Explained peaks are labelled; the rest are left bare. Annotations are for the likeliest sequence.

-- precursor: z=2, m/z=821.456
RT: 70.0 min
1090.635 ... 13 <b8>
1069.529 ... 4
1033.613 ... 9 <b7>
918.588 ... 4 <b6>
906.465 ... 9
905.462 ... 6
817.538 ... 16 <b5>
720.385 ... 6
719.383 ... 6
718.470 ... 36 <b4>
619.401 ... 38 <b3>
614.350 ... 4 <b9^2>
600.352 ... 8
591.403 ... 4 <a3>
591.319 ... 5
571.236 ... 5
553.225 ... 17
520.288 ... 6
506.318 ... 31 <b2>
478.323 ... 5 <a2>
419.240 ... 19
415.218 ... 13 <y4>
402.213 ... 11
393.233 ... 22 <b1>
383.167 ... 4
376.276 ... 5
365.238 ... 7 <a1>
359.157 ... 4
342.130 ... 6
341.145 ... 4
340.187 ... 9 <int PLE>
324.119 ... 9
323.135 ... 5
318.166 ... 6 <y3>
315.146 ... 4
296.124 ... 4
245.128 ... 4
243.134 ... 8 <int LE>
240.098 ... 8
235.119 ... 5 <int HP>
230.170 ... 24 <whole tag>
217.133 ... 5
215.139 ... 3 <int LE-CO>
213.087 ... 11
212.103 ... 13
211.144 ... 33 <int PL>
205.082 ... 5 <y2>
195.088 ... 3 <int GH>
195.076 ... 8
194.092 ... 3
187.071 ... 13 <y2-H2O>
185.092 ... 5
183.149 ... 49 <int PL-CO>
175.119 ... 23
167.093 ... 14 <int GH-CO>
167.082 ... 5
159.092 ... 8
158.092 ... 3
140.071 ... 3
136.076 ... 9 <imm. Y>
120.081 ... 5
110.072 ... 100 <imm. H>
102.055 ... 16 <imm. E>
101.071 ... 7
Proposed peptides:
- (+229.16)-YLIVVTDGHPLEG (secure)
Calculated mass: 1640.8977 Da | Matched intensity: 66% | Backbone bonds with an ion: 11 of 12 | Precursor neutral mass: 1640.897 Da | Specificity: one end was not made by the enzyme | Order not shown by the fragments: E12-G13

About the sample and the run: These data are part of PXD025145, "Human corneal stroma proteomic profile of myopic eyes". Origin (species): Homo sapiens. Recorded for this sample: run type: fraction series; material: corneal stroma tissue (surgical lenticule); clinical group: myopia; tmt channels: low myopia (3 pools) and high myopia (3 pools); fraction: fraction 5. Proteolytic enzyme: trypsin. Precursors were fragmented using HCD; instrument: Q Exactive.